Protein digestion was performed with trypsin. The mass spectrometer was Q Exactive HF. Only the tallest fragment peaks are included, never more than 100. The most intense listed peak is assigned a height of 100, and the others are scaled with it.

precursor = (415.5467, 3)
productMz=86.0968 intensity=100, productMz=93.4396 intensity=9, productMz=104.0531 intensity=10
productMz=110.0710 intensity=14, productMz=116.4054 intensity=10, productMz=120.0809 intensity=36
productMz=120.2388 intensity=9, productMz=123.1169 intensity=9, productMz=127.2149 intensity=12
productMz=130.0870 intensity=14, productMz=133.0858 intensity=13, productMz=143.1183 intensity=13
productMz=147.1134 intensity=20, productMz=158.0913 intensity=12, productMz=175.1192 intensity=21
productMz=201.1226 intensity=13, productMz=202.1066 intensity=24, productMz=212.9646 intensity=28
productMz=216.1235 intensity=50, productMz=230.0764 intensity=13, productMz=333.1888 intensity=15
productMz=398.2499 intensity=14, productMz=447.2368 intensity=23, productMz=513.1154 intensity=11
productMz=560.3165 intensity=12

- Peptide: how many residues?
  Residue count: 10.

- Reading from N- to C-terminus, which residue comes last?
  That is lysine (K).

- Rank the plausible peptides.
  {"NDVENILNWK": "99%"}

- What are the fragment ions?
  Imm-L/I (86.0968), y1-17 (130.0870), y1 (147.1134), b2 (230.0764), y2 (333.1888), y3 (447.2368), y4 (560.3165)

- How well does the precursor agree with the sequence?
  The m/z should be 415.5472 in theory, so the error is -1.1 ppm.